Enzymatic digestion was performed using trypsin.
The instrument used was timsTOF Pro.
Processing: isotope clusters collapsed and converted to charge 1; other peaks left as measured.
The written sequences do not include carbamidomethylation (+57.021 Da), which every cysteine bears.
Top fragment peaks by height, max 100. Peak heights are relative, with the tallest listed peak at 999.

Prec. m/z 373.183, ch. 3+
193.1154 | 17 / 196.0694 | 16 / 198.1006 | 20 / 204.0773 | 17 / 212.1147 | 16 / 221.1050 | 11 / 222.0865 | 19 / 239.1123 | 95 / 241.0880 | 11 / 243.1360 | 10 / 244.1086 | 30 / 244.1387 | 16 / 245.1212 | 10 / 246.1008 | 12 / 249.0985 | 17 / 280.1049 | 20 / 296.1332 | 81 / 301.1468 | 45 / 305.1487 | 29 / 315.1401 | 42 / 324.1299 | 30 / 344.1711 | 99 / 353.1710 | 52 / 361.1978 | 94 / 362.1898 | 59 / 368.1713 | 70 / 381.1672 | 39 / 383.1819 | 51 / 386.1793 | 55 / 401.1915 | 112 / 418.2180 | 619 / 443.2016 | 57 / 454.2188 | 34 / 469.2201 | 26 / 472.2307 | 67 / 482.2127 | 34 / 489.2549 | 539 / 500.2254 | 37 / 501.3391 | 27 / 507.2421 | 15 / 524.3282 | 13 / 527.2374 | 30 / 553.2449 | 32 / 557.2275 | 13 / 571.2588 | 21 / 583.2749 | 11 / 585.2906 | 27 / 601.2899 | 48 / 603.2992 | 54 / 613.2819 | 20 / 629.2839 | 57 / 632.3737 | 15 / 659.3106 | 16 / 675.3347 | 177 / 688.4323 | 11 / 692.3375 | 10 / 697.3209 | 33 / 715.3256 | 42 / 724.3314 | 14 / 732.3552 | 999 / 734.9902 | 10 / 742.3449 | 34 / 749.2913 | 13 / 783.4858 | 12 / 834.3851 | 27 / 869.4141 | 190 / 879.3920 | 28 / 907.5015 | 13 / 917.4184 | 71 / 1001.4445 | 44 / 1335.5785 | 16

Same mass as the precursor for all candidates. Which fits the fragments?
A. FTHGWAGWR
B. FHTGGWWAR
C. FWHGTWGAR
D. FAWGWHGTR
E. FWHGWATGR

Answer: A, FTHGWAGWR.

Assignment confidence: 99%
Fragment matches:
ion	m/z
int TH	239.1123
int GW	244.1086
int THG	296.1332
b5++	315.1401
y2-NH3	344.1711
y2	361.1978
b3-H2O	368.1713
int HGW	381.1672
b3	386.1793
y3-NH3	401.1915
y3	418.2180
b4	443.2016
y4-NH3	472.2307
int THGW	482.2127
y4	489.2549
a5	601.2899
b5	629.2839
y5	675.3347
y6-NH3	715.3256
y6	732.3552
y7	869.4141